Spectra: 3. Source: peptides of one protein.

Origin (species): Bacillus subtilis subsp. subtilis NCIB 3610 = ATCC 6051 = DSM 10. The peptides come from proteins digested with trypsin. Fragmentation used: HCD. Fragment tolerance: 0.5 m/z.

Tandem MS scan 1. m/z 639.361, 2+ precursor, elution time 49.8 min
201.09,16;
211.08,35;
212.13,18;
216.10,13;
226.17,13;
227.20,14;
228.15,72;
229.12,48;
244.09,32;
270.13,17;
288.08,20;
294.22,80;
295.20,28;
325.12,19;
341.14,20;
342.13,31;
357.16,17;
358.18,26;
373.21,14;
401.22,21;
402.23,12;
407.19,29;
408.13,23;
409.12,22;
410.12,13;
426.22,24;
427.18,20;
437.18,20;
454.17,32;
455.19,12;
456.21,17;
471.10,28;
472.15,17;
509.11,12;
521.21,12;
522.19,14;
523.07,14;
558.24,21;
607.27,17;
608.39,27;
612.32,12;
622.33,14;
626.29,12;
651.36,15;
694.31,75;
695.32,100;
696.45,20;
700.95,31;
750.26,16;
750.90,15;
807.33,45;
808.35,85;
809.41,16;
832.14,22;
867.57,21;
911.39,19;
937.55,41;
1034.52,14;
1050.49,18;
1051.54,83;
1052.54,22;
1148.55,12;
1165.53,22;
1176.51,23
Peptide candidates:
#1 LNNEISSLIFK, probability 99%
Fragment assignments:
201.09,16 <unassigned>;
211.08,35 <b2-NH3>;
212.13,18 <unassigned>;
216.10,13 <unassigned>;
226.17,13 <unassigned>;
227.20,14 <unassigned>;
228.15,72 <b2>;
229.12,48 <unassigned>;
244.09,32 <unassigned>;
270.13,17 <unassigned>;
288.08,20 <unassigned>;
294.22,80 <y2>;
295.20,28 <unassigned>;
325.12,19 <b3-NH3>;
341.14,20 <unassigned>;
342.13,31 <b3>;
357.16,17 <unassigned>;
358.18,26 <unassigned>;
373.21,14 <unassigned>;
401.22,21 <unassigned>;
402.23,12 <unassigned>;
407.19,29 <y3>;
408.13,23 <unassigned>;
409.12,22 <unassigned>;
410.12,13 <unassigned>;
426.22,24 <unassigned>;
427.18,20 <unassigned>;
437.18,20 <unassigned>;
454.17,32 <b4-NH3>;
455.19,12 <b4-NH3 13C>;
456.21,17 <unassigned>;
471.10,28 <b4>;
472.15,17 <unassigned>;
509.11,12 <unassigned>;
521.21,12 <unassigned>;
522.19,14 <unassigned>;
523.07,14 <unassigned>;
558.24,21 <unassigned>;
607.27,17 <y5>;
608.39,27 <unassigned>;
612.32,12 <unassigned>;
622.33,14 <unassigned>;
626.29,12 <unassigned>;
651.36,15 <unassigned>;
694.31,75 <y6>;
695.32,100 <unassigned>;
696.45,20 <unassigned>;
700.95,31 <unassigned>;
750.26,16 <unassigned>;
750.90,15 <unassigned>;
807.33,45 <y7>;
808.35,85 <unassigned>;
809.41,16 <unassigned>;
832.14,22 <unassigned>;
867.57,21 <unassigned>;
911.39,19 <unassigned>;
937.55,41 <unassigned>;
1034.52,14 <unassigned>;
1050.49,18 <y9>;
1051.54,83 <unassigned>;
1052.54,22 <unassigned>;
1148.55,12 <unassigned>;
1165.53,22 <unassigned>;
1176.51,23 <unassigned>

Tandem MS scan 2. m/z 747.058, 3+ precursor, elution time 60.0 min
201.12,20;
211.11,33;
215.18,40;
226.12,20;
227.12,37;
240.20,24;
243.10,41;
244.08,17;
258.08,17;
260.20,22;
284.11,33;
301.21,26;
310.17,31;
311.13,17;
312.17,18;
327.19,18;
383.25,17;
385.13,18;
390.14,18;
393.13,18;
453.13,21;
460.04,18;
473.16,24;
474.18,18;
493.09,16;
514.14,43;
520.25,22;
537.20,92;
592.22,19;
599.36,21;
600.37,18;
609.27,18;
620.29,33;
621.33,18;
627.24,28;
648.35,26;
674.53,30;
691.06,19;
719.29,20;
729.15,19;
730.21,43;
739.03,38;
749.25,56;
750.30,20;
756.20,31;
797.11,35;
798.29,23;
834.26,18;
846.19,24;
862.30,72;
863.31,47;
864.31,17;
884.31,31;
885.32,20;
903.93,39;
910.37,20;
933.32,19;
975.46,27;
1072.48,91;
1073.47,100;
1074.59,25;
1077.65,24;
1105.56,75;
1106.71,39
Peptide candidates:
#1 LGIPEGTELEQPIIEFYYK, probability 99%
Fragment assignments:
201.12,20 <unassigned>;
211.11,33 <unassigned>;
215.18,40 <unassigned>;
226.12,20 <unassigned>;
227.12,37 <unassigned>;
240.20,24 <unassigned>;
243.10,41 <unassigned>;
244.08,17 <unassigned>;
258.08,17 <unassigned>;
260.20,22 <unassigned>;
284.11,33 <b3>;
301.21,26 <unassigned>;
310.17,31 <y2>;
311.13,17 <unassigned>;
312.17,18 <unassigned>;
327.19,18 <unassigned>;
383.25,17 <unassigned>;
385.13,18 <unassigned>;
390.14,18 <unassigned>;
393.13,18 <unassigned>;
453.13,21 <unassigned>;
460.04,18 <unassigned>;
473.16,24 <y3>;
474.18,18 <unassigned>;
493.09,16 <unassigned>;
514.14,43 <unassigned>;
520.25,22 <b10^2>;
537.20,92 <unassigned>;
592.22,19 <unassigned>;
599.36,21 <unassigned>;
600.37,18 <unassigned>;
609.27,18 <unassigned>;
620.29,33 <y4>;
621.33,18 <unassigned>;
627.24,28 <unassigned>;
648.35,26 <unassigned>;
674.53,30 <unassigned>;
691.06,19 <unassigned>;
719.29,20 <unassigned>;
729.15,19 <unassigned>;
730.21,43 <unassigned>;
739.03,38 <unassigned>;
749.25,56 <y5>;
750.30,20 <y5 13C>;
756.20,31 <unassigned>;
797.11,35 <unassigned>;
798.29,23 <unassigned>;
834.26,18 <unassigned>;
846.19,24 <unassigned>;
862.30,72 <y6>;
863.31,47 <y6 13C>;
864.31,17 <unassigned>;
884.31,31 <b16^2>;
885.32,20 <unassigned>;
903.93,39 <unassigned>;
910.37,20 <b9>;
933.32,19 <unassigned>;
975.46,27 <y7>;
1072.48,91 <y8>;
1073.47,100 <unassigned>;
1074.59,25 <unassigned>;
1077.65,24 <unassigned>;
1105.56,75 <unassigned>;
1106.71,39 <unassigned>

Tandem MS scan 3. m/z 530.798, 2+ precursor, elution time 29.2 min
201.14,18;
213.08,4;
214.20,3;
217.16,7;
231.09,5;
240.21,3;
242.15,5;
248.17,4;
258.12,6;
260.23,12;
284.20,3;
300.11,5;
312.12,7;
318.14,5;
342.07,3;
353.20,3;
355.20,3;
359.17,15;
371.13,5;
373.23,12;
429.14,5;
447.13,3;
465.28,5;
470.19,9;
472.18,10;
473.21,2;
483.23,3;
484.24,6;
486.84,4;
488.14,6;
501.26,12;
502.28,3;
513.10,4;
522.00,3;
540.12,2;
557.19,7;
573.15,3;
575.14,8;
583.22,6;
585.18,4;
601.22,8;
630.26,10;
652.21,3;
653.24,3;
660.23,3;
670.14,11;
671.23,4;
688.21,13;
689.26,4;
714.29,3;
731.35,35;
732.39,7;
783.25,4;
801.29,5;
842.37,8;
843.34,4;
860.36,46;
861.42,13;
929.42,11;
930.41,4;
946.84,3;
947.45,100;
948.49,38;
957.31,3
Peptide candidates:
#1 ISETEQLIK, probability 99%
Fragment assignments:
201.14,18 <b2>;
213.08,4 <unassigned>;
214.20,3 <unassigned>;
217.16,7 <unassigned>;
231.09,5 <unassigned>;
240.21,3 <unassigned>;
242.15,5 <y2-H2O>;
248.17,4 <unassigned>;
258.12,6 <unassigned>;
260.23,12 <y2>;
284.20,3 <unassigned>;
300.11,5 <unassigned>;
312.12,7 <b3-H2O>;
318.14,5 <unassigned>;
342.07,3 <unassigned>;
353.20,3 <unassigned>;
355.20,3 <y3-H2O>;
359.17,15 <unassigned>;
371.13,5 <unassigned>;
373.23,12 <y3>;
429.14,5 <unassigned>;
447.13,3 <unassigned>;
465.28,5 <unassigned>;
470.19,9 <unassigned>;
472.18,10 <unassigned>;
473.21,2 <unassigned>;
483.23,3 <y4-H2O>;
484.24,6 <y4-NH3>;
486.84,4 <unassigned>;
488.14,6 <unassigned>;
501.26,12 <y4>;
502.28,3 <y4 13C>;
513.10,4 <unassigned>;
522.00,3 <unassigned>;
540.12,2 <unassigned>;
557.19,7 <unassigned>;
573.15,3 <unassigned>;
575.14,8 <unassigned>;
583.22,6 <unassigned>;
585.18,4 <unassigned>;
601.22,8 <unassigned>;
630.26,10 <y5>;
652.21,3 <unassigned>;
653.24,3 <unassigned>;
660.23,3 <a6>;
670.14,11 <b6-H2O>;
671.23,4 <unassigned>;
688.21,13 <b6>;
689.26,4 <b6 13C>;
714.29,3 <y6-NH3>;
731.35,35 <y6>;
732.39,7 <y6 13C>;
783.25,4 <b7-H2O>;
801.29,5 <b7>;
842.37,8 <y7-H2O>;
843.34,4 <unassigned>;
860.36,46 <y7>;
861.42,13 <y7 13C>;
929.42,11 <y8-H2O>;
930.41,4 <unassigned>;
946.84,3 <unassigned>;
947.45,100 <y8>;
948.49,38 <y8 13C>;
957.31,3 <unassigned>

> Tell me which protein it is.
Phosphoribosylaminoimidazole-succinocarboxamide synthase (purC, P12046).

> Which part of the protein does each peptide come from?
LNNEISSLIFK (51-61), ISETEQLIK (76-84), LGIPEGTELEQPIIEFYYK (107-125).

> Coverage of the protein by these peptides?
39 of its 241 residues (16%).